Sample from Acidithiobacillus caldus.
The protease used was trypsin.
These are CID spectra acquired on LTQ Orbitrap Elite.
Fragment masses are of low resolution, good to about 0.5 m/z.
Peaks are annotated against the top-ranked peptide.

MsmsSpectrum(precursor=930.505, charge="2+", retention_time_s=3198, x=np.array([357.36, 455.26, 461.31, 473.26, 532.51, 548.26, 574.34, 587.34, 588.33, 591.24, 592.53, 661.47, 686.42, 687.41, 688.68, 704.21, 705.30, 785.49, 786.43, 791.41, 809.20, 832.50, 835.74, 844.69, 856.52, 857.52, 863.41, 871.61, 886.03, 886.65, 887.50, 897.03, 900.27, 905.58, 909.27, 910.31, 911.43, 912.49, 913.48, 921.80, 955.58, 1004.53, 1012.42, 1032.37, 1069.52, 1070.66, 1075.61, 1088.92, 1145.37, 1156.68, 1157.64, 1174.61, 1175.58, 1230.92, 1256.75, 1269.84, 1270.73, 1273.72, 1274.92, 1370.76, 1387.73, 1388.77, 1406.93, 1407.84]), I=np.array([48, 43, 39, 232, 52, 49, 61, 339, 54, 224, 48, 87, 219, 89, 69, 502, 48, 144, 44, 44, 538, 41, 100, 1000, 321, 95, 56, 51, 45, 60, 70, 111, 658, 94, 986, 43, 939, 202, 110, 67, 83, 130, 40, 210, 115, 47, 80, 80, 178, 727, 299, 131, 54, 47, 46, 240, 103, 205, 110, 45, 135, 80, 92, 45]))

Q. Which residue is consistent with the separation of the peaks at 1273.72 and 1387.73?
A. Measured gap 114.01 versus residue mass 114.04: a match to asparagine (N).

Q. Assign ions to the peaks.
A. 473.26 -> y5, 587.34 -> y6, 785.49 -> y8, 856.52 -> y9, 955.58 -> y10, 1069.52 -> y11, 1156.68 -> y12, 1269.84 -> y13, 1406.93 -> y14, 809.20 -> y16++, 844.69 -> y17++, 591.24 -> b5, 791.41 -> b7, 905.58 -> b8, 1004.53 -> b9, 1075.61 -> b10, 1174.61 -> b11, 1273.72 -> b12, 1387.73 -> b13, 455.26 -> y5-H2O, 887.50 -> b8-H2O, 1256.75 -> b12-NH3, 1370.76 -> b13-NH3, 686.42 -> y7 or b6-H2O, 704.21 -> y14++ or b6, 588.33 -> y6 isotope, 786.43 -> y8 isotope, 857.52 -> y9 isotope, 1070.66 -> y11 isotope, 1175.58 -> b11 isotope, 1270.73 -> y13 isotope, 1274.92 -> b12 isotope, 1407.84 -> y14 isotope

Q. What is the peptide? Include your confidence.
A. (+43.01)-EAPIHISNVAVVNPATGK
Match probability: 0.85
Not ruled out: another sequence or form, probability 0.15

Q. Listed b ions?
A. b5, b7, b8, b9, b10, b11, b12 and b13.

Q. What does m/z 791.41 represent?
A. m/z 791.41 = b7; the first 7 residues (EAPIHIS), charge 1+.

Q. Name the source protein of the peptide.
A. Large ribosomal subunit protein uL24 (rplX, A0A1E7YQM7), residues 61 to 78.